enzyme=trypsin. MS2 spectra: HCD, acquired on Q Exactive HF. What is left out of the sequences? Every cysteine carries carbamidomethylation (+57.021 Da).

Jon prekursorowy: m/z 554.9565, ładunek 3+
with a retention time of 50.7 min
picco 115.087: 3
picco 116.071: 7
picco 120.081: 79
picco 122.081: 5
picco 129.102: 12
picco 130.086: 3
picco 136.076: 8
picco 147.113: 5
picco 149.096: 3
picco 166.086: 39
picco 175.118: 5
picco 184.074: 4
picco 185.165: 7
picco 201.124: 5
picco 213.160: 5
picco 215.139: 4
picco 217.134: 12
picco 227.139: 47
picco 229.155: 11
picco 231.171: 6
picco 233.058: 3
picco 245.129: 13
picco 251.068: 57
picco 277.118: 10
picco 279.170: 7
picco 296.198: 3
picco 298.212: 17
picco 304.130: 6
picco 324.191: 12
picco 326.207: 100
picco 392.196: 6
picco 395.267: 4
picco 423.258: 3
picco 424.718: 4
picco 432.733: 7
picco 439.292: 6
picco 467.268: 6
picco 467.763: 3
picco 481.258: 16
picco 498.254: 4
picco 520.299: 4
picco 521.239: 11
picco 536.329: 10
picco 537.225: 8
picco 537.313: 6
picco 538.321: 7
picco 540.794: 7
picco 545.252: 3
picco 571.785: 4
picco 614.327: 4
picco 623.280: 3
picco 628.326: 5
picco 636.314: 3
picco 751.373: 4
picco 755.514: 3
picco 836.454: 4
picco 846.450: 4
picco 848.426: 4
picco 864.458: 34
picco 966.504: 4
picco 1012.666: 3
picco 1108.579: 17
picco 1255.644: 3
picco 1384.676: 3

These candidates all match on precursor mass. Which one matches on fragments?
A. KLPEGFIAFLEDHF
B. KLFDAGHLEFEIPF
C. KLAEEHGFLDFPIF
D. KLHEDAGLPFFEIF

D, which is KLHEDAGLPFFEIF.

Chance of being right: 0.99
Explained peaks:
y1 +F 166.086
y2 +I 279.170
b7 751.373
b8 +L 864.458
b8^2+ 432.733
b9^2+ +P 481.258
b10 +F 1108.579
b11 +F 1255.644
b11^2+ 628.326
b12 +E 1384.676
b8-H2O 846.450
internal-PFF 392.196
internal-PFFE 521.239
F immonium 120.081